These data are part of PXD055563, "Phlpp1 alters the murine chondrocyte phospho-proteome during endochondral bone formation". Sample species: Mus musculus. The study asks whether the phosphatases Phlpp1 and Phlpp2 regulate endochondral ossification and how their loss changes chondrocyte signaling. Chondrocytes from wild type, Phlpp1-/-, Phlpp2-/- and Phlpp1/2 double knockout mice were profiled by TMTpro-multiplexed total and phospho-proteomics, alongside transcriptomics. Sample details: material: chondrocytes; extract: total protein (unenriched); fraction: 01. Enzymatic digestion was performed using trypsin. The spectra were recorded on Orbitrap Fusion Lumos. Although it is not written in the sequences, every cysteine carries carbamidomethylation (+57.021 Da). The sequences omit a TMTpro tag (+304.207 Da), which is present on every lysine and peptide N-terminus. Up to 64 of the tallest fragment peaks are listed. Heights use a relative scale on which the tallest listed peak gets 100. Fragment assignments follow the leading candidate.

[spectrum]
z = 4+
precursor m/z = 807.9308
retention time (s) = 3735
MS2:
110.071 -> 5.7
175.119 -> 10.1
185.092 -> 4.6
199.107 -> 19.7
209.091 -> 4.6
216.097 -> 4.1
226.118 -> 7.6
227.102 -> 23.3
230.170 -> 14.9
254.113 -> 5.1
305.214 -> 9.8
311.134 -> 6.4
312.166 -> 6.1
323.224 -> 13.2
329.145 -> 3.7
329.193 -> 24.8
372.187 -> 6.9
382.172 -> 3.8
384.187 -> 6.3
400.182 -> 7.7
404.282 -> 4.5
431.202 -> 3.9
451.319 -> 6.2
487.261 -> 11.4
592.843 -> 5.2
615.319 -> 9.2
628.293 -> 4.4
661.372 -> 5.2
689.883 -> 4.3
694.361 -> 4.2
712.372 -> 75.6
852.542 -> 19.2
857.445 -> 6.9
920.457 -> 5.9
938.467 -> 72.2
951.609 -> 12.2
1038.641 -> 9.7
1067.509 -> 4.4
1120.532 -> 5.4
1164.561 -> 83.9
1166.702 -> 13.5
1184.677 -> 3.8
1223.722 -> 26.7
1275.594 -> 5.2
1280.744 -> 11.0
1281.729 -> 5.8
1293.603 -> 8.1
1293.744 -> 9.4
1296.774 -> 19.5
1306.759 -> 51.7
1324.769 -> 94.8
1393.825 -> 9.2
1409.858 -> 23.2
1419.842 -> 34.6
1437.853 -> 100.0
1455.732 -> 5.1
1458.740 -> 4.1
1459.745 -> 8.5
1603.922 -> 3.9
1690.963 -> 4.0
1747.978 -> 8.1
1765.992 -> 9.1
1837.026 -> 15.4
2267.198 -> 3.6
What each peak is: 175.119 y1, 185.092 internal PS, 199.107 internal TP, 209.091 internal EP-H2O, 216.097 internal SQ, 226.118 internal PQ, 227.102 internal EP, 305.214 cleaved tag, 312.166 y3-NH3, 329.145 internal PSSG, 329.193 y3, 372.187 internal VSQG, 384.187 internal PQGT, 400.182 internal PSSGA, 487.261 y5, 615.319 y6, 694.361 y7-H2O, 712.372 y7, 852.542 b2, 920.457 y9-H2O, 938.467 y9, 951.609 b3, 1038.641 b4, 1067.509 y10, 1164.561 y11, 1166.702 b5, 1223.722 b6, 1275.594 y12-H2O, 1293.603 y12, 1296.774 a7, 1306.759 b7-H2O, 1324.769 b7, 1409.858 a8, 1419.842 b8-H2O, 1437.853 b8, 1603.922 b10-H2O, 1690.963 b11-H2O, 1747.978 b12-H2O, 1765.992 b12, 1837.026 b13
Interpretation: KDVSQGTLPSSGAVEPEPEPQGTPGR [high, 99%]
Error: +0.7 ppm | Backbone bonds with an ion: 18 of 25 | Source protein: Protein ELYS (Ahctf1, Q8CJF7) | Species: Mus musculus | Observed mass: 3227.694 Da | Residues whose order the peaks leave open: K1-D2, P9-G12, P18-E19, G22-T23, P24-G25